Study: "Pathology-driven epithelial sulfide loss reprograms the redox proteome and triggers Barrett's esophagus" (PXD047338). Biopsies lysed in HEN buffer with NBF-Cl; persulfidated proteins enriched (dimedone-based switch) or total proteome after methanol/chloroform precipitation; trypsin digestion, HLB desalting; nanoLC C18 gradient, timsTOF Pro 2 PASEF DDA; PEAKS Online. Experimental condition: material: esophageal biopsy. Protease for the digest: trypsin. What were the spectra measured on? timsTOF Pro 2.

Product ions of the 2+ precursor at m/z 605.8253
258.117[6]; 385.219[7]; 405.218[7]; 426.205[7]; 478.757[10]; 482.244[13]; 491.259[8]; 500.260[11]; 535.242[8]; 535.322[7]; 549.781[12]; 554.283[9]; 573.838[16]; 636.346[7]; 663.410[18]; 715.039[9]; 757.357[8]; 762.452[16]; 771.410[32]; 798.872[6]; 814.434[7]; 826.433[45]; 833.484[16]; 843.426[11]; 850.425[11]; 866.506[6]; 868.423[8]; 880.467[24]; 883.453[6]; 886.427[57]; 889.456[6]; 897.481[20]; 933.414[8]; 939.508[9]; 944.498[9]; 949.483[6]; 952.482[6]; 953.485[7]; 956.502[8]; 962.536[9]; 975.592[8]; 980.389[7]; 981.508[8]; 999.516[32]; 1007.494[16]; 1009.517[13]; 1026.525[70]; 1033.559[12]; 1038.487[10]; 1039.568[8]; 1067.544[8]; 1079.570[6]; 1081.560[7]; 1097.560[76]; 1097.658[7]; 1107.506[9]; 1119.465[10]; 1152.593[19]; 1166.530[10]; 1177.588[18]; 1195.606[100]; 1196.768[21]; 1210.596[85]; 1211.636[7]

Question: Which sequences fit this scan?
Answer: IAEAYQM[+15.9949]LKK
How sure: 99%

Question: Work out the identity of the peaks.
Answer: 405.218 y6-NH3^2; 535.322 y4; 826.433 y6; 833.484 y7-CH4SO; 880.467 y7-NH3; 897.481 y7; 1026.525 y8; 1033.559 y9-CH4SO; 1097.560 y9

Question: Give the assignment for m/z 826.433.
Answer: m/z 826.433, ion y6, the last 6 residues (YQMLKK), charge 1+.

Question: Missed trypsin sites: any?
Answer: 1 altogether: after K9.

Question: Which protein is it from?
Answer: ADP-ribosylation factor-binding protein GGA1 (GGA1, Q9UJY5), residues 132 to 141.

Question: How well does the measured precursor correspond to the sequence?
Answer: Calc. m/z 605.8286, error -5.5 ppm.